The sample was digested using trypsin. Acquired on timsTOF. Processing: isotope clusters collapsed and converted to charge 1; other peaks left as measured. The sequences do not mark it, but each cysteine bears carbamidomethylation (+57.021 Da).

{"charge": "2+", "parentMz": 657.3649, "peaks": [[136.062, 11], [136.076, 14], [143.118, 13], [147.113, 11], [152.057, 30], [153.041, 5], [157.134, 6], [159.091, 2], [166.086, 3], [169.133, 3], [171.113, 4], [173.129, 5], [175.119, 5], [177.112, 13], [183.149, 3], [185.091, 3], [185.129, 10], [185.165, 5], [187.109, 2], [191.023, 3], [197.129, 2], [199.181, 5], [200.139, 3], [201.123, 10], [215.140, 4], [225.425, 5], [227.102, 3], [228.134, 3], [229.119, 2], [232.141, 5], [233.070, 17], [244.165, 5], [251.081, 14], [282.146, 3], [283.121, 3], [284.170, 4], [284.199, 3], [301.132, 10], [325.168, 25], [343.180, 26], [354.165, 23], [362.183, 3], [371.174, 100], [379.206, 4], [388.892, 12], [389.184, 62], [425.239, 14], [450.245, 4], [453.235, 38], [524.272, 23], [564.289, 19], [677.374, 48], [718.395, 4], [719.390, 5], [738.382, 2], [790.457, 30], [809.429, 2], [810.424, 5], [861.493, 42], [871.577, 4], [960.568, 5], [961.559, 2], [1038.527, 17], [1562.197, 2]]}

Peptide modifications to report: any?
Yes, the peptide carries cyclisation to pyroglutamate on the N-terminus.

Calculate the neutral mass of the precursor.
It is 1312.715 Da, since (m/z − 1.00728) × 2 gives that value.

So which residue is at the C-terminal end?
R (arginine).

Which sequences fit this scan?
[-17.0265]-QEIVALLNAFGR
P(correct): 0.99
Alternatives: none

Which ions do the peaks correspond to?
175.119 y1
232.141 y2
284.199 internal IVA
354.165 b3
362.183 y3-17
379.206 y3
425.239 a4
450.245 y4
453.235 b4
524.272 b5
564.289 y5
677.374 y6
790.457 y7
861.493 y8
960.568 y9

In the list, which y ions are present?
y1, y2, y3, y4, y5, y6, y7, y8 and y9.